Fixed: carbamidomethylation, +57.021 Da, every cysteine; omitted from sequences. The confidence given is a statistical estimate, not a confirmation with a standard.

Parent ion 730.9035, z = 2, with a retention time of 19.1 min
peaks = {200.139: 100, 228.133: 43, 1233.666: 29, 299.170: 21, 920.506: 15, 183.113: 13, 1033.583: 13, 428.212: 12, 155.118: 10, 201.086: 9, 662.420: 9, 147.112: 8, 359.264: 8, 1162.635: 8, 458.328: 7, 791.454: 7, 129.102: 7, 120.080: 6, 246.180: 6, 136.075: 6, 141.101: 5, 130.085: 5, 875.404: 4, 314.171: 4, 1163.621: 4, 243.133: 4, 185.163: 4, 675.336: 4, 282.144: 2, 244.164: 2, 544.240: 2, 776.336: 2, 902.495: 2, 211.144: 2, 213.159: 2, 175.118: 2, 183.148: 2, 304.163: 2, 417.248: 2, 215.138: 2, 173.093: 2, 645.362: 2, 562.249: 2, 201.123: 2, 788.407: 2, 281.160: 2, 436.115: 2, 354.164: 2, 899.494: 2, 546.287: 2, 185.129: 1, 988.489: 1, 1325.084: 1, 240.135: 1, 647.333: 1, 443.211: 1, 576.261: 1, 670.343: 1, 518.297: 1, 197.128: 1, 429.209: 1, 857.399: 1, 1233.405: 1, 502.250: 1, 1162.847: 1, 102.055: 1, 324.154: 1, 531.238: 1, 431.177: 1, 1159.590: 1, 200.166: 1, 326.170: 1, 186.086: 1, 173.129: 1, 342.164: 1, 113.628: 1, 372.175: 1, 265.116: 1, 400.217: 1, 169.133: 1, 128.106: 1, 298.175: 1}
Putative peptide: NIAEIEEGFVLVK [99%]
Chemical formula: C67H109N15O21
Theoretical neutral mass: 1459.7922 Da
Matched intensity: 76%
Bonds covered: 10 of 12
Source protein: Uncharacterized protein (DDB_G0268236, Q55F70)
Taxon: Dictyostelium discoideum
Residues whose order the peaks leave open: N1-I2, G8-F9
Fragment matches: Imm-E = 102.055; Imm-F = 120.080; y_1-H2O = 129.102; y_1-NH3 = 130.085; y_1 = 147.112; int(AE-CO) = 173.093; int(IA) = 185.129; int(VL-CO) = 185.163; a_2 = 200.139; int(AE) = 201.086; int(VL) = 213.159; int(EI-CO) = 215.138; b_2 = 228.133; int(EI) = 243.133; y_2 = 246.180; b_3-H2O = 281.160; b_3-NH3 = 282.144; b_3 = 299.170; int(GFV) = 304.163; int(IAE) = 314.171; int(EIE-H2O) = 354.164; y_3 = 359.264; int(EIE) = 372.175; a_4 = 400.217; int(GFVL) = 417.248; b_4 = 428.212; int(AEIE) = 443.211; y_4 = 458.328; y_6 = 662.420; b_6 = 670.343; y_8-H2O = 902.495; y_8 = 920.506; y_9 = 1033.583; y_10 = 1162.635; y_11 = 1233.666

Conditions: The study's record names Dictyostelium discoideum and Salmonella enterica subsp. enterica serovar Typhimurium str. 14028S. Recorded for this sample: fraction: gel slice 4. For digestion, trypsin was used. Spectra were acquired by HCD fragmentation; the instrument was Q Exactive.